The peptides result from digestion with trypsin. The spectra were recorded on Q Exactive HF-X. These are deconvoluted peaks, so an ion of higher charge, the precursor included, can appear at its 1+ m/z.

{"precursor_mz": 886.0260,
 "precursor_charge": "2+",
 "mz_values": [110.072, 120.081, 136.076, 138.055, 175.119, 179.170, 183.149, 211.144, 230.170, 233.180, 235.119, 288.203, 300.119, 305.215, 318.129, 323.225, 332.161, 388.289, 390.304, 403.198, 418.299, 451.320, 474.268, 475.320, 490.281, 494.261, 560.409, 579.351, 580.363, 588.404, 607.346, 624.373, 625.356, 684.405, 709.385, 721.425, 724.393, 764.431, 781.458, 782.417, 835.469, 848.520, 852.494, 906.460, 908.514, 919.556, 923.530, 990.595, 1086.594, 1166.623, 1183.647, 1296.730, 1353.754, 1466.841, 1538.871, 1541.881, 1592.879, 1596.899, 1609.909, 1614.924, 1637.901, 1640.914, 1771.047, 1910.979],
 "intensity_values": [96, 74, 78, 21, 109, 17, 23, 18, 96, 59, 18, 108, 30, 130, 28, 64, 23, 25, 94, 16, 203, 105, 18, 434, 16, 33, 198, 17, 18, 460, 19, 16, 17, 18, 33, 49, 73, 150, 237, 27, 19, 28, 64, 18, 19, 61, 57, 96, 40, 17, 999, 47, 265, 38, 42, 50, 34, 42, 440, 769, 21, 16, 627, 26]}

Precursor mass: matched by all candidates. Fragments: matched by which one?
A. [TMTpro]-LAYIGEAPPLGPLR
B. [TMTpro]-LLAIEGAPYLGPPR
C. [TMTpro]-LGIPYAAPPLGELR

C, which is [TMTpro]-LGIPYAAPPLGELR. How many b and y ions match? 4 for A, 3 for B and 17 for C.

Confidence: very high
Fragment annotation: 175.119 [y1]; 288.203 [y2]; 474.268 [y4]; 684.405 [y6]; 781.458 [y7]; 852.494 [y8]; 923.530 [y9]; 1086.594 [y10]; 1183.647 [y11]; 1296.730 [y12]; 1353.754 [y13]; 418.299 [b1]; 475.320 [b2]; 588.404 [b3]; 848.520 [b5]; 919.556 [b6]; 990.595 [b7]; 764.431 [y7-NH3]; 835.469 [y8-NH3]; 1166.623 [y11-NH3]; 390.304 [a1]; 560.409 [a3]; 1771.047 [parent]; 183.149 [IP-CO internal]; 211.144 [IP internal]; 332.161 [PYA internal]; 403.198 [PYAA internal]; 494.261 [PPLGE internal]; 607.346 [PPLGEL internal]; 136.076 [Y immonium]; 305.215 [cleaved tag]